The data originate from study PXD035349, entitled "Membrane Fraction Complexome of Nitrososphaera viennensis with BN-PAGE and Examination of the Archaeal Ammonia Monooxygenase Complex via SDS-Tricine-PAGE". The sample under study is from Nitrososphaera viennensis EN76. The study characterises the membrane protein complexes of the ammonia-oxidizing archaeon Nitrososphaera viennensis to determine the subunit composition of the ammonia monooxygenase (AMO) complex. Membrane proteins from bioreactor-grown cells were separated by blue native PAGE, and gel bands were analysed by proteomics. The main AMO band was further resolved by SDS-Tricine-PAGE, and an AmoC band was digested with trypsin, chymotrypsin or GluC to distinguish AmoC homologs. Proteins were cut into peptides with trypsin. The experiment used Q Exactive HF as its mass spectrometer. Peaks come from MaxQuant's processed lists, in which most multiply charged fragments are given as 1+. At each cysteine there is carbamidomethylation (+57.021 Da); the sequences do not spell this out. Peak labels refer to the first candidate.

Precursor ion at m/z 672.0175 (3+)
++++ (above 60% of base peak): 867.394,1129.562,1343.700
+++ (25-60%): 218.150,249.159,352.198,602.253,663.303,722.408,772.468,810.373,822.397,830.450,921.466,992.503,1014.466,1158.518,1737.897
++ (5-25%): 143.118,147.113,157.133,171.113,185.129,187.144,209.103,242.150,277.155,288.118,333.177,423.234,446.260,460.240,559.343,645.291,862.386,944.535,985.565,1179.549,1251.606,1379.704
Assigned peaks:
147.113  y1 +K
218.150  y2 +A
333.177  y3 +D
446.260  y4 +I
559.343  y5 +L
722.408  y6 +Y
1251.606  y11
1379.704  y12 +K
1737.897  y16
277.155  b2 +LY
1179.549  b11
249.159  a2
Peptide: LYSGTIKDGDEIYLIDAK
Est. probability: 0.99
Mods: none; Elemental formula: C91H144N20O31; Monoisotopic mass: 2013.0306 Da; Precursor mass error: +0.0 ppm; Share of listed intensity explained: 23%; Backbone bonds with an ion: 10 of 17; From protein: Elongation factor 2 (fusA, A0A060HQK7); Location: 346-363; Species: Nitrososphaera viennensis; Observed mass: 2013.031 Da; Order taken from the database: L1-Y2, S3-I6, D8-E11